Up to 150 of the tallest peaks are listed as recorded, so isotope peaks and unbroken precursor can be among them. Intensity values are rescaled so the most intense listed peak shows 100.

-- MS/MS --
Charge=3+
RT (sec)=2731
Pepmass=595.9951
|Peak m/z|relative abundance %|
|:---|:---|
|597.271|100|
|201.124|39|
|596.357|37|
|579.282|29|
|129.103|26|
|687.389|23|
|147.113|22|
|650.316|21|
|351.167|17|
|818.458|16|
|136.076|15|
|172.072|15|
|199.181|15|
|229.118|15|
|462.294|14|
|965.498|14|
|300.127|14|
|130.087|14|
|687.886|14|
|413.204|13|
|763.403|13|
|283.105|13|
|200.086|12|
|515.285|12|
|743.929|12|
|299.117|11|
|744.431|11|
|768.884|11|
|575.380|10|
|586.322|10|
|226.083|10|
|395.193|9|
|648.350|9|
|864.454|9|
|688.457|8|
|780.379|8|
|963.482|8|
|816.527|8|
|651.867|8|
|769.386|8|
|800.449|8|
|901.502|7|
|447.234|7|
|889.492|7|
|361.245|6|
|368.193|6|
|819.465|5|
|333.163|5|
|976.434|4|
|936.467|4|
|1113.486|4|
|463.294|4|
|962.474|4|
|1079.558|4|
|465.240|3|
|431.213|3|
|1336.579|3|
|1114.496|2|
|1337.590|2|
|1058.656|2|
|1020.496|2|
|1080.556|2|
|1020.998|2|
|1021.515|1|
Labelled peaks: y1 at 147.113; y3 at 361.245; y4 at 462.294; y5 at 575.380; y6 at 688.457; y7 at 816.527; y9 at 1058.656; y11++ at 651.867; y12++ at 687.389; y13++ at 743.929; b2 at 172.072; b3 at 300.127; y1-H2O at 129.103; y1-NH3 at 130.087; b3-NH3 at 283.105; y4 isotope at 463.294; y12++ isotope at 687.886; y13++ isotope at 744.431
Proposed peptide: GNQLADENKQLITTIK (confidence 0.99)
Molecular formula: C76H132N22O27 | Monoisotopic mass: 1784.9632 Da | Explained intensity: 29% | Cleavages seen: 11 of 15 | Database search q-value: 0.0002 | Protein: At4g15545-like C-terminal domain-containing protein (PF3D7_0914400, Q8I308)

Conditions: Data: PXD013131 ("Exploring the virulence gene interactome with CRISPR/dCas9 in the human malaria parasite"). Organism of origin: Plasmodium falciparum 3D7. Sample details: strain: 3D7. The sample was digested using trypsin. The spectra come from Q Exactive HF-X, and fragmentation was by HCD.